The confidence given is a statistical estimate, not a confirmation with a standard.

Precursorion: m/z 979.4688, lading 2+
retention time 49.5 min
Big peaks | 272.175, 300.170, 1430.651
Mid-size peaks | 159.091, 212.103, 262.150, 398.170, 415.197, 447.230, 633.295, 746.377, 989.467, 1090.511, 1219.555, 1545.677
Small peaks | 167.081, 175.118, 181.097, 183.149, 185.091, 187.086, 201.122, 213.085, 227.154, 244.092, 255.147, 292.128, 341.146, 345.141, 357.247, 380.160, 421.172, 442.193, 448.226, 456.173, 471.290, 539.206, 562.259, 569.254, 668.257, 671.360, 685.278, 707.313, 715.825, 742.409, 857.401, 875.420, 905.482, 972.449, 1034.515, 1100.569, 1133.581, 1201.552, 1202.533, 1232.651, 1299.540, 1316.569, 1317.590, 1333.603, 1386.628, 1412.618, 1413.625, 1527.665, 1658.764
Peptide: IWLDPNETNEIAN[Deamidated]ANSR
How sure: probable, 95%
PTMs: deamidation on N13
Chemical formula: C83H128N24O31
Explained intensity: 82%
Backbone bonds with an ion: 14 of 16
Measured neutral mass: 1956.923 Da
What each peak is: y1 +R = 175.118 | y2 +S = 262.150 | y4 +AN = 447.230 | y5 +N[Deamidated] = 562.259 | y6 +A = 633.295 | y7 +I = 746.377 | y8 +E = 875.420 | y9 +N = 989.467 | y10 +T = 1090.511 | y11 +E = 1219.555 | y12 +N = 1333.603 | y13 +P = 1430.651 | y13^2+ = 715.825 | y14 +D = 1545.677 | y15 +L = 1658.764 | b2 +IW = 300.170 | y11-18 = 1201.552 | y11-17 = 1202.533 | y12-17 = 1316.569 | y13-17 = 1413.625 | y13-17^2+ = 707.313 | y14-18 = 1527.665 | a2 = 272.175 | int(DP-28) = 185.091 | int(PN) = 212.103 | int(DP) = 213.085 | int(NE) = 244.092 | int(PNE) = 341.146 | int(NET) = 345.141 | int(WLD) = 415.197 | int(PNET) = 442.193 | int(DPNE) = 456.173 | int(PNETNE) = 685.278 | W immonium = 159.091

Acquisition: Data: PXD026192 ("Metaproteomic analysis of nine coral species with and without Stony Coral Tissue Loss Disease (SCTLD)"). Experimental condition: organism: Dichocoenia stokesii; material: coral nubbin (tissue with skeleton). Protease for the digest: trypsin. Spectra from Orbitrap Fusion Lumos.